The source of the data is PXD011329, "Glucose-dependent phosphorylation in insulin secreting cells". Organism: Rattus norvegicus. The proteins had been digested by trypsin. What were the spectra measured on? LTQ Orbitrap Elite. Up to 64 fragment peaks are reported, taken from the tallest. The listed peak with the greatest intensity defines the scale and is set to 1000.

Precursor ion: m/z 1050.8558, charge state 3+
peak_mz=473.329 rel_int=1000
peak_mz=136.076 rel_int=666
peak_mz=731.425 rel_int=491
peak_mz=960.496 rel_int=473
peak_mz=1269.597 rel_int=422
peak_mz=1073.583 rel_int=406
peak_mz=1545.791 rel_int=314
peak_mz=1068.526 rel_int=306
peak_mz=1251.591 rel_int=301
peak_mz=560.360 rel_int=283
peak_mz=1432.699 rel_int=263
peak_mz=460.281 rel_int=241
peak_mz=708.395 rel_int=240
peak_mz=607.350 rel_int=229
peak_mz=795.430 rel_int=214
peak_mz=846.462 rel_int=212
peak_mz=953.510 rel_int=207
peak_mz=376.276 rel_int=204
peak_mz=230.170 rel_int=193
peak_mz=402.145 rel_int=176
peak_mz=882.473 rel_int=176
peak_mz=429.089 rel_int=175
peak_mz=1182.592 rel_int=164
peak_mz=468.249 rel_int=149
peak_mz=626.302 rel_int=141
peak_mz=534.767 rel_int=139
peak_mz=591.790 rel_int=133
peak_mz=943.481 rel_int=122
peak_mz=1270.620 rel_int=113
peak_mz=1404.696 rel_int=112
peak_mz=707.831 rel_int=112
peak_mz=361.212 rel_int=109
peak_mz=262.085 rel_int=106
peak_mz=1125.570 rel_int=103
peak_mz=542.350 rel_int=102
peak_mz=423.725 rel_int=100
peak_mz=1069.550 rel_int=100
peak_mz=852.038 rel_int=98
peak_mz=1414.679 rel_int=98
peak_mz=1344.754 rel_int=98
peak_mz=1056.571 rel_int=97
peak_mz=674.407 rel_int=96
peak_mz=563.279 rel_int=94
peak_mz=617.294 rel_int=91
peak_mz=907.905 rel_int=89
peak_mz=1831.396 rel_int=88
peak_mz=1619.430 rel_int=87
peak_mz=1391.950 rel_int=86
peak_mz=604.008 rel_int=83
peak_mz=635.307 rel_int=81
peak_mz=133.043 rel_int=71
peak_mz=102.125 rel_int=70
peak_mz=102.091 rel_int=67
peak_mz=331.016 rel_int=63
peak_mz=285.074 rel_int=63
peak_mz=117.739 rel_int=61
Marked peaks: 136.076 Y immonium | 230.170 whole tag | 376.276 y(1) | 534.767 y(9)²⁺ | 563.279 y(10)²⁺ | 591.790 y(11)²⁺ | 708.395 y(5) | 795.430 y(6) | 1068.526 y(9) | 1125.570 y(10) | 1182.592 y(11)
Match: [+229.1629]-K[+229.1629]PGDGDSFYSDFPPGGSADSASSSK[+229.1629]
Reliability: fairly high, 90%
Other possibilities: n/a
PTMs: a TMT 6/10/11-plex tag on the N-terminus, a TMT 6/10/11-plex tag on K1 and a TMT 6/10/11-plex tag on K25 | Molecular formula: C129[13C]12H211N30[15N]3O48 | Theoretical neutral mass: 3149.5398 Da | Matched intensity: 23% | Cleavages seen: 6 of 24 | Neutral mass: 3149.546 Da | Residues whose order the peaks leave open: K1-P14, S17-D19, A21-S24